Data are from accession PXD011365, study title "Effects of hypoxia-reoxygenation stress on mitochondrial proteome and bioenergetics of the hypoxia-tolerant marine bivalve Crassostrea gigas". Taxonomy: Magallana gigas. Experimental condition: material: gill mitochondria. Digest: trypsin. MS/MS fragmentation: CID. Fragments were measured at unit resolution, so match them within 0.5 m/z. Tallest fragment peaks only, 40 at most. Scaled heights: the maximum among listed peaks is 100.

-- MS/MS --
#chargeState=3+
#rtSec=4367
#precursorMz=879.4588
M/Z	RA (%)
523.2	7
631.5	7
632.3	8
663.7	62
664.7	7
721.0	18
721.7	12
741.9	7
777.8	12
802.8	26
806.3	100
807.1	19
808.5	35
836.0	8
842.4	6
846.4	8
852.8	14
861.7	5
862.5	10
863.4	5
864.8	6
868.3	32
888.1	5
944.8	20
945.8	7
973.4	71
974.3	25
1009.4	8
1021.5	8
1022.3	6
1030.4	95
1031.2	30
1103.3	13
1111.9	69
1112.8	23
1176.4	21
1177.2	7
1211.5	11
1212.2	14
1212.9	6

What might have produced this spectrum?
ITAEYNGNYGLDPALVLRPLM(ox)SGR - 99%

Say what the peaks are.
663.7  y12(2+)
721.0  y13(2+)
777.8  y14(2+)
806.3  y15(2+)
808.5  y22(3+)
944.8  y17(2+)
973.4  y18(2+)
1009.4  b9-NH3
1030.4  y19(2+)
1111.9  y20(2+)
1176.4  y21(2+)
1211.5  y22(2+)